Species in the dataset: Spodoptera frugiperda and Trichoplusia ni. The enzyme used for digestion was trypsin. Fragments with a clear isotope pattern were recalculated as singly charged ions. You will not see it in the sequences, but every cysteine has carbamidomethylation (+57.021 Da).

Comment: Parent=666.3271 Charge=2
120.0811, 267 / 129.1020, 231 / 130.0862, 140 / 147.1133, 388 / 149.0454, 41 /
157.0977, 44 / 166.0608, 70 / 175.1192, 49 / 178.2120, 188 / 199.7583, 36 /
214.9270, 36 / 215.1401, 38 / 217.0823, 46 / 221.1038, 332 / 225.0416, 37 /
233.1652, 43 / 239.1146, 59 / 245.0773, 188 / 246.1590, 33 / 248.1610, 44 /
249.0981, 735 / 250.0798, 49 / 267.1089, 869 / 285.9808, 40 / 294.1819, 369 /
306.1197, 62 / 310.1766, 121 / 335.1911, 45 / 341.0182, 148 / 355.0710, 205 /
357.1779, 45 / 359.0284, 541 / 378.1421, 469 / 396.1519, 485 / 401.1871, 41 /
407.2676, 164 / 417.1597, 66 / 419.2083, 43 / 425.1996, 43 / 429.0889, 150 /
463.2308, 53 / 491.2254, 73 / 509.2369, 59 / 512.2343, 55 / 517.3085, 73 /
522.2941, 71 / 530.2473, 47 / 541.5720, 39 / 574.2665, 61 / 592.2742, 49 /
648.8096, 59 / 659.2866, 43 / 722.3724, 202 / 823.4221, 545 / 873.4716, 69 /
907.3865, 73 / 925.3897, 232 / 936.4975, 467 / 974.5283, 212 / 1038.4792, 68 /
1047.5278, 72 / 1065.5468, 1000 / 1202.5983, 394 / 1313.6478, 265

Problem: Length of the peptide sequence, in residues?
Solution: A total of 11 residues.

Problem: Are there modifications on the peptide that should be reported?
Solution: No.

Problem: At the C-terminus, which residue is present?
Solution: K = lysine.

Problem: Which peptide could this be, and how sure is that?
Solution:
* EHELTAEDLFK (confidence 99%)

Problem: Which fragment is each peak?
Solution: 147.11 y1+, 294.18 y2+, 407.27 y3+, 522.29 y4+, 722.37 y6+, 823.42 y7+, 936.50 y8+, 1065.55 y9+, 1202.60 y10+, 267.11 b2+, 396.15 b3+, 509.24 b4+, 925.39 b8+, 1038.48 b9+, 129.10 y1-H2O+, 130.09 y1-NH3+, 1047.53 y9-H2O+, 249.10 b2-H2O+, 378.14 b3-H2O+, 491.23 b4-H2O+, 592.27 b5-H2O+, 907.39 b8-H2O+, 239.11 a2+, 215.14 internal LT, 217.08 internal ED-CO, 245.08 internal ED, 417.16 internal TAED, 120.08 immonium F

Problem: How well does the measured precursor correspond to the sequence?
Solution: Calculated m/z: 666.3275; error: -0.6 ppm.

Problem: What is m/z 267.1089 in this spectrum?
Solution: What appears at m/z 267.1089 is b2+, namely the first 2 residues (EH), charge 1+.

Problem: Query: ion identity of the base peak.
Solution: The peak at m/z 1065.5468 belongs to y9+, i.e. the last 9 residues (ELTAEDLFK), charge 1+.